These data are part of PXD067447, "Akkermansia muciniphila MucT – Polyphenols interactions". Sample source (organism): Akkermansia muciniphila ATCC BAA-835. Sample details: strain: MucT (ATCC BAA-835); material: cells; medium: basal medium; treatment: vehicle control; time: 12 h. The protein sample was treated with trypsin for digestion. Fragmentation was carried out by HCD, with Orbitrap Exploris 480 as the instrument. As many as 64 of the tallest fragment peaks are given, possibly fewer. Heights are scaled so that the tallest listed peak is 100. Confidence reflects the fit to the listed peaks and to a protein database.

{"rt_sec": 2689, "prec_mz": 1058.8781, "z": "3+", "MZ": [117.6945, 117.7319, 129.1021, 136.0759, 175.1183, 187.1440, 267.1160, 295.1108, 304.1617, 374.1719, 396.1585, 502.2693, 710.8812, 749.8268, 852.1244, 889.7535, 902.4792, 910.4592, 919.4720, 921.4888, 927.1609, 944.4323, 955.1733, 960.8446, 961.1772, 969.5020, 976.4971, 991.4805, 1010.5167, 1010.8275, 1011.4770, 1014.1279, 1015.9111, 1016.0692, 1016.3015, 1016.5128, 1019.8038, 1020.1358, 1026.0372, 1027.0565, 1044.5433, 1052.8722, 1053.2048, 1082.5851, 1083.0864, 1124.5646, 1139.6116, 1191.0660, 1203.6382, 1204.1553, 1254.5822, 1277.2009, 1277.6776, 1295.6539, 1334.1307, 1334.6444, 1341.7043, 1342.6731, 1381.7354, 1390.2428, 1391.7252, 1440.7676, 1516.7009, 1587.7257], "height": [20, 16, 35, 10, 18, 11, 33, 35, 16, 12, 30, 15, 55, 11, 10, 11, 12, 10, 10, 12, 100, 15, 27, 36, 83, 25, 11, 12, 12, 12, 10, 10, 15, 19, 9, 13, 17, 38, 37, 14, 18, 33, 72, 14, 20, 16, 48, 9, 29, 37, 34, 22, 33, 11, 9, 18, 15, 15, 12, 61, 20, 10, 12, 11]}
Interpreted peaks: y1+ 175.12 | y2+ 304.16 | y12++ 710.88 | y17++ 969.50 | y18++ 1026.04 | y19++ 1082.59 | y20++ 1139.61 | y21++ 1203.64 | y22++ 1277.20 | y23++ 1341.70 | y24++ 1390.24 | y24+++ 927.16 | y25++ 1440.77 | y25+++ 960.84 | b2+ 295.11 | b3+ 396.16 | b8+ 1011.48 | b9+ 1124.56 | y16-NH3++ 910.46 | y24-NH3++ 1381.74 | a2+ 267.12 | prec-H2O+++ 1052.87 | prec-NH3+++ 1053.20 | internal-PEF 374.17 | internal-PEFK 502.27 | imm. Y 136.08 | y25+++ M+1 961.18 | y19++ M+1 1083.09
Proposed peptide: MYTPEFKNILTSTLDGLRAEGLYKEER
Confidence: probable, 90%
PTMs: none
Elemental formula: C141H224N36O45S
Theoretical neutral mass: 3173.6067 Da
Error: +1.8 ppm
Explained intensity: 59%
Bond coverage: 12 of 26
Protein: 2-amino-3-ketobutyrate coenzyme A ligase (kbl, B2ULD3)
Order taken from the database: M1-Y2, T11-D15, G16-E25